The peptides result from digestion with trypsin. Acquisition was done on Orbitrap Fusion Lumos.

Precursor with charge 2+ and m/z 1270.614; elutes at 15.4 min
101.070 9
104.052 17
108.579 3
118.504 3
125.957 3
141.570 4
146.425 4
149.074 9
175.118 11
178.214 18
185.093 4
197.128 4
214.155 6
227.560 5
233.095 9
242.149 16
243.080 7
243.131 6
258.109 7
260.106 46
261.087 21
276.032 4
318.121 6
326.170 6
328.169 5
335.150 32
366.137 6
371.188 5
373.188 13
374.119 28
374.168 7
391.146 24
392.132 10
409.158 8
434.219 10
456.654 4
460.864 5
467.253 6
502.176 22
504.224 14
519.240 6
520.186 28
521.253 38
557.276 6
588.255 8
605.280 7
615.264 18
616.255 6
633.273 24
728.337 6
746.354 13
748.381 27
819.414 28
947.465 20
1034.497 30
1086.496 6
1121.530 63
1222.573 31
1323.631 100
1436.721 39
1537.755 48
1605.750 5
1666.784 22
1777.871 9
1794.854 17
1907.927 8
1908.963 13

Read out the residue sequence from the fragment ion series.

The precursor's neutral mass is 2539.213 Da, given m/z 1270.614 and charge 2+.

From the C-terminus, the y series, with water plus one proton (19.018) as its origin:
y1 175.118: +156.100 = R
y2 335.150: +160.032 = C(+57.02)
y3 434.219: +99.069 = V
y4 521.253: +87.034 = S
y6 748.381: +227.128 = a mass that would fit A + R, or L/I + N, or Q + V
y7 819.414: +71.033 = A
y8 947.465: +128.051 = Q
y9 1034.497: +87.032 = S
y10 1121.530: +87.033 = S
y11 1222.573: +101.043 = T
y12 1323.631: +101.058 = T
y13 1436.721: +113.090 = L/I
y14 1537.755: +101.034 = T
y15 1666.784: +129.029 = E
y16 1794.854: +128.070 = Q
y17 1907.927: +113.073 = L/I
From the final y ion to the whole peptide (MH+): 632.29 = a gap, not read here

The b-ion series, read from the N-terminus, with a start of 1.007 (one proton):
b2 261.087: +260.080 = a mass that would fit E + M
b3 392.132: +131.045 = M
b4 520.186: +128.054 = Q
b5 633.273: +113.087 = L/I
b6 746.354: +113.081 = L/I

The steps fix (260.080 Da)MQLLQETLTTSSQA(227.128 Da)SVC[Carbamidomethyl]R, where a mass stands for residues that they leave open. Any L could be I.

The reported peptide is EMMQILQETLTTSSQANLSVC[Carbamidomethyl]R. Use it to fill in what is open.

- EM: calculated 260.083, observed 260.080
- NL: calculated 227.127, observed 227.128
Its calculated mass is 2539.208 Da, and the precursor gives 2539.213.

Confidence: 0.99
What each peak is:
ion	m/z
y12	1323.631
y10	1121.530
y14	1537.755
internal MQ	260.106
y13	1436.721
y4	521.253
y2	335.150
y11	1222.573
y9	1034.497
y7	819.414
b4	520.186
b3-18	374.119
y6	748.381
b5	633.273
internal MMQ	391.146
b4-18	502.176
y15	1666.784
b2	261.087
y8	947.465
b5-18	615.264
immonium M	104.052
y16	1794.854
internal QI	242.149
y4-17	504.224
b6	746.354
internal MQI	373.188
y1	175.118
y3	434.219
b3	392.132
y16-17	1777.871
immonium Q	101.070
a2	233.095
y17	1907.927
a5	605.280
b2-18	243.080
internal SSQA	374.168
internal QE	258.109
internal QI-28	214.155
y2-17	318.121
b6-18	728.337
b5-17	616.255
b9-18	1086.496
internal LQE	371.188